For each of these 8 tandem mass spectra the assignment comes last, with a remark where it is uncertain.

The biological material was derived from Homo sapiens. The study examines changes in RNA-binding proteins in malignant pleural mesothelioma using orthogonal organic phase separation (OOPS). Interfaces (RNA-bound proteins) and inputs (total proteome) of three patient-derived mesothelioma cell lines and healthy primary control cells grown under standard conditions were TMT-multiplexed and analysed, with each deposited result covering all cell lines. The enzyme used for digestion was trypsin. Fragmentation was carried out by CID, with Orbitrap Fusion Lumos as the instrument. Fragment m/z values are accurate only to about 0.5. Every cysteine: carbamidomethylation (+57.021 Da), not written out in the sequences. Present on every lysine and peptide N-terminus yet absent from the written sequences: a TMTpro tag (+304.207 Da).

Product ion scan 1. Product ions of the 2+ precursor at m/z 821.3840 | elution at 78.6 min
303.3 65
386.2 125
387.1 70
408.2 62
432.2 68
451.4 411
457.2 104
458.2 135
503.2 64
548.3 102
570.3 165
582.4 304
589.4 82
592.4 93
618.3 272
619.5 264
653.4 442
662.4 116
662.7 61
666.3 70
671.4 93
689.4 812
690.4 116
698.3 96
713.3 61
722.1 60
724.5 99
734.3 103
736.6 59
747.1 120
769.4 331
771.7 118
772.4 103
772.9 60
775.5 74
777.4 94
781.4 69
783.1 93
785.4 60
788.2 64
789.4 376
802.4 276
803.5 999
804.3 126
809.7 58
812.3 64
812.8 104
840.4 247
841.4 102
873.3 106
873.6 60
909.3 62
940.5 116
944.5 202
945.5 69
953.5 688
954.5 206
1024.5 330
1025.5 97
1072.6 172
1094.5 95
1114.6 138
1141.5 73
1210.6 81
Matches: not identified

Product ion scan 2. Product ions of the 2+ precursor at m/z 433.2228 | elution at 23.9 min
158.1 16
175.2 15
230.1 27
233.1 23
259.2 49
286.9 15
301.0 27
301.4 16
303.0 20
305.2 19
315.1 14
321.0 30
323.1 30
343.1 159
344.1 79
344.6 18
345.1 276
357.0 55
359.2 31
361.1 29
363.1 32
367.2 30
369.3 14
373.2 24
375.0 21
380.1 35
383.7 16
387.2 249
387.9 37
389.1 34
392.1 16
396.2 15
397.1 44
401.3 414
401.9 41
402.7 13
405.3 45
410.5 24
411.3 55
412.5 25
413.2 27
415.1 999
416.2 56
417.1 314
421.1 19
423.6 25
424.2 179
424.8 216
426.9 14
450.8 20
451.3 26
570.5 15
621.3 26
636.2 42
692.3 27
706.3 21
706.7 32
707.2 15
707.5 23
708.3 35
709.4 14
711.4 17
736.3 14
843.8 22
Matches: no confident match

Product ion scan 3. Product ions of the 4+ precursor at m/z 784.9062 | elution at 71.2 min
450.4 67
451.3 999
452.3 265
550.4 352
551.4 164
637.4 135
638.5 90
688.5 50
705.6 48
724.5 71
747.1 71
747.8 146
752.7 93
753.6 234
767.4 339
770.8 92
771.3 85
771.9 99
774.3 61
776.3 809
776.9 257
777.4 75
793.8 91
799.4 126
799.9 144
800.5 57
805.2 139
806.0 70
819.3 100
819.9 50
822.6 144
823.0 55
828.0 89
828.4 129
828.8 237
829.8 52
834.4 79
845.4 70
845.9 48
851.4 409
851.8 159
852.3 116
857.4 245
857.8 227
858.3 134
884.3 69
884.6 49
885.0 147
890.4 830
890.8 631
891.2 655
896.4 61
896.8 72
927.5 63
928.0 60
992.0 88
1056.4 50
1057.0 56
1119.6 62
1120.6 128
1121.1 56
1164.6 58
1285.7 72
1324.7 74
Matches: none found

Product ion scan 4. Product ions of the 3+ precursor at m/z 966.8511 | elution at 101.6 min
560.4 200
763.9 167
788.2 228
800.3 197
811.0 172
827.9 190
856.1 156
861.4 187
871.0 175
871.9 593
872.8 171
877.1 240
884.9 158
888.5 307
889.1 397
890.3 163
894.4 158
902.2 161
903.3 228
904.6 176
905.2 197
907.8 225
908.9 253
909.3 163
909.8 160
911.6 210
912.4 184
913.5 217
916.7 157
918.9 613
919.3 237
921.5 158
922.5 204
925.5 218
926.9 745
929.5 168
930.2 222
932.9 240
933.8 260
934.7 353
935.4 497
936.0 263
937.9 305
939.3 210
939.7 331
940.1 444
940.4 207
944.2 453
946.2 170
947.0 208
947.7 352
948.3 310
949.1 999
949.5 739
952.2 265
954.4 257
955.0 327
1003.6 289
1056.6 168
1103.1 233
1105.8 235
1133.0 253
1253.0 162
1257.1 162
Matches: unknown

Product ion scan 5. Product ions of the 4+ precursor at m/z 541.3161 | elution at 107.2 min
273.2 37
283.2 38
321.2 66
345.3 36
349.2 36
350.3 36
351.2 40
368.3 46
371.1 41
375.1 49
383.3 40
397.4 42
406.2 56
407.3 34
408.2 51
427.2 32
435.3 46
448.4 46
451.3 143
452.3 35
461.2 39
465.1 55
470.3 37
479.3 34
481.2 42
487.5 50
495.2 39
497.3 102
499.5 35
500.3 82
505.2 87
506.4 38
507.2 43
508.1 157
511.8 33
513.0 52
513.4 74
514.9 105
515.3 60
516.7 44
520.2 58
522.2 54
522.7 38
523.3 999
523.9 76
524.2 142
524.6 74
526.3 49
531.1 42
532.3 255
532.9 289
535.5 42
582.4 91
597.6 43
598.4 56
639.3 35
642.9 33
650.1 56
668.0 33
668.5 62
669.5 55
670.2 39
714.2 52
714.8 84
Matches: no reliable match

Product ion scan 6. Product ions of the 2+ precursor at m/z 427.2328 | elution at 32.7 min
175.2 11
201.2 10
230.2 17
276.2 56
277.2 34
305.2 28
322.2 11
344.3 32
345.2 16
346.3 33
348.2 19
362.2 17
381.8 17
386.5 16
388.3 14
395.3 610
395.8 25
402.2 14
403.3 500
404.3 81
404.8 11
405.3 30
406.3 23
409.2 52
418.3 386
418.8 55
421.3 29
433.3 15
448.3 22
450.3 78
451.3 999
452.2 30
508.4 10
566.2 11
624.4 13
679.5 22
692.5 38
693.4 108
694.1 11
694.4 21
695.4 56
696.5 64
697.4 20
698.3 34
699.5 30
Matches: no peptide assigned

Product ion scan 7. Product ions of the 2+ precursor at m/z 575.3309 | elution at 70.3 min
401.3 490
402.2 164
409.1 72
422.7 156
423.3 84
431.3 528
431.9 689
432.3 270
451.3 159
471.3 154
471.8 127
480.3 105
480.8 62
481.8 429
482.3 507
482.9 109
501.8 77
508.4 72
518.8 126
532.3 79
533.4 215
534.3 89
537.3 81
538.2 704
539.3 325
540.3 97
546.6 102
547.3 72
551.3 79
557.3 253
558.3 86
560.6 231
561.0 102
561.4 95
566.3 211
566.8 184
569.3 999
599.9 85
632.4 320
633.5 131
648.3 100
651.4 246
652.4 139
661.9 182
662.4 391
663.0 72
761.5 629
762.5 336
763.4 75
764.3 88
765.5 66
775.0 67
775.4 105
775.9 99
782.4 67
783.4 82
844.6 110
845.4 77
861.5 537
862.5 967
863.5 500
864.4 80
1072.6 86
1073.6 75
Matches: unidentified

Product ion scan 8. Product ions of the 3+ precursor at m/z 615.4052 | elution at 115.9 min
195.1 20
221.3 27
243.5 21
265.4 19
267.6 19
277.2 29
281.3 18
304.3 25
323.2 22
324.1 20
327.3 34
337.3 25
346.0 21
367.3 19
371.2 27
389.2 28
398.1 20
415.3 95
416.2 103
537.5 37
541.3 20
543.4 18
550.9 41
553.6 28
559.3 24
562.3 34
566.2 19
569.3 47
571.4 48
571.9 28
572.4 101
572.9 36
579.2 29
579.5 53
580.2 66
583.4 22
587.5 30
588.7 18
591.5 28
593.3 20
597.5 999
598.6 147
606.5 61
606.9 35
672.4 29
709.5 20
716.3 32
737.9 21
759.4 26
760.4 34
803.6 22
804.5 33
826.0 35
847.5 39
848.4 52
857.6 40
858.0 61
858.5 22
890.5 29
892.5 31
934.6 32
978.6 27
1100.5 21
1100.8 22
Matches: none found